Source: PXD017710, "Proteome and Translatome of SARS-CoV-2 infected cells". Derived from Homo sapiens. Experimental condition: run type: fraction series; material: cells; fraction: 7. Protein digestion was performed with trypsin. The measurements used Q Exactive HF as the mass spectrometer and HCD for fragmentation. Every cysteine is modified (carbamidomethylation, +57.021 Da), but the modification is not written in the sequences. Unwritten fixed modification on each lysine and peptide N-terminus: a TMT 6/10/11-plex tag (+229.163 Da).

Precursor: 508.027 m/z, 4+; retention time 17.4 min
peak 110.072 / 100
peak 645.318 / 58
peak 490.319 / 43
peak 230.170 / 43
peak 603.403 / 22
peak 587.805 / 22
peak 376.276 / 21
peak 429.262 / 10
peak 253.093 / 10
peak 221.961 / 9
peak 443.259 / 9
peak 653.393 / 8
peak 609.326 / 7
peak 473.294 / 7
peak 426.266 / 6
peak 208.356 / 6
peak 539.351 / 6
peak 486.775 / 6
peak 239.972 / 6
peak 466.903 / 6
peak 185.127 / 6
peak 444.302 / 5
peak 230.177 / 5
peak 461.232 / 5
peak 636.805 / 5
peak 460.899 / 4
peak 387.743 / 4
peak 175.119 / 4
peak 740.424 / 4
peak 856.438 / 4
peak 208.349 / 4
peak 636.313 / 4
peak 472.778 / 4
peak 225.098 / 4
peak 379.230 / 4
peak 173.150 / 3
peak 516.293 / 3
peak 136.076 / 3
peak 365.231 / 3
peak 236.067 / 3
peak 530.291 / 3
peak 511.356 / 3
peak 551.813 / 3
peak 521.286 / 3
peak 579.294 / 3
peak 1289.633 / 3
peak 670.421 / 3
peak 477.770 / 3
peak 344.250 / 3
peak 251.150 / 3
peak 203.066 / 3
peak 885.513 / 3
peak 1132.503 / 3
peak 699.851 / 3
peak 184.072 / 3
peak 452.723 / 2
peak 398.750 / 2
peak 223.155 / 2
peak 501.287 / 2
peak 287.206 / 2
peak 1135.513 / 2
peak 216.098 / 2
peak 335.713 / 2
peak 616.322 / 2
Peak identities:
  376.276 y1 +K
  490.319 y2 +N
  603.403 y3 +L
  670.421 b4
  335.713 b4^2+
  379.230 b5^2+ +S
  885.513 b6 +Q
  443.259 b6^2+
  486.775 b7^2+ +S
  530.291 b8^2+ +S
  587.805 b9^2+ +D
  1289.633 b10 +D
  645.318 b10^2+
  473.294 y2-NH3
  426.266 b2-NH3
  539.351 b3-NH3
  653.393 b4-NH3
  740.424 b5-NH3
  477.770 b7-H2O^2+
  521.286 b8-H2O^2+
  579.294 b9-NH3^2+
  636.313 b10-H2O^2+
  636.805 b10-NH3^2+
  203.066 int SD
  216.098 int SQ
  223.155 int HL-CO
  225.098 int DH-CO
  251.150 int HL
  253.093 int DH
  110.072 imm(H)
  230.170 intact tag
Proposed peptide: RGLNSQSSDDHLNK - 99%
Modified residues: only the fixed ones
Share of listed intensity explained: 75%
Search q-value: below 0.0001
Stretches of unproven order: R1-N4